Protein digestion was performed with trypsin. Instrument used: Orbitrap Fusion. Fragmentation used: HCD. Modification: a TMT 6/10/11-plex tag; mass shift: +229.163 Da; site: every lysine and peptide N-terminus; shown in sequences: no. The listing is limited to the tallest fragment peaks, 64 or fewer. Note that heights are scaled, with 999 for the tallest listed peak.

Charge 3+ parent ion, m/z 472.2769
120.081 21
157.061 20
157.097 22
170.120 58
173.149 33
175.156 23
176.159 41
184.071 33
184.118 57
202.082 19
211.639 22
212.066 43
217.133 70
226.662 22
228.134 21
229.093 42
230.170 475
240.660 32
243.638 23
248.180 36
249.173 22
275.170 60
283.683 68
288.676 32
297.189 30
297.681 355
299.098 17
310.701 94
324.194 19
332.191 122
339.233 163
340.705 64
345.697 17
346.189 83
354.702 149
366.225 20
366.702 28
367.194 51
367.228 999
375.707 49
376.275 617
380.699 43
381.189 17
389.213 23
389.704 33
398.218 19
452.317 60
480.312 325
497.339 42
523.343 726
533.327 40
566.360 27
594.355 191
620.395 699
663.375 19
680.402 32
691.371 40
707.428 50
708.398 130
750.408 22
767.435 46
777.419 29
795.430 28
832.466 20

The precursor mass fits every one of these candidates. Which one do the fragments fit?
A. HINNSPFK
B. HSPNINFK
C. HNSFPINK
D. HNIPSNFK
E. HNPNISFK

A fits best.

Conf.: very strong
Fragment ions:
- 120.081: immonium F
- 184.071: internal-NS-18
- 184.118: b1^2
- 202.082: internal-NS
- 228.134: internal-IN
- 229.093: internal-NN
- 230.170: cleaved tag
- 240.660: b2^2
- 288.676: b3-18^2
- 297.681: b3^2
- 310.701: y3^2
- 339.233: a1
- 345.697: b4-18^2
- 346.189: b4-17^2
- 354.702: b4^2
- 367.228: b1
- 376.275: y1
- 389.213: b5-18^2
- 389.704: b5-17^2
- 398.218: b5^2
- 452.317: a2
- 480.312: b2
- 523.343: y2
- 566.360: a3
- 594.355: b3
- 620.395: y3
- 680.402: a4
- 691.371: b4-17
- 707.428: y4
- 708.398: b4
- 767.435: a5
- 777.419: b5-18
- 795.430: b5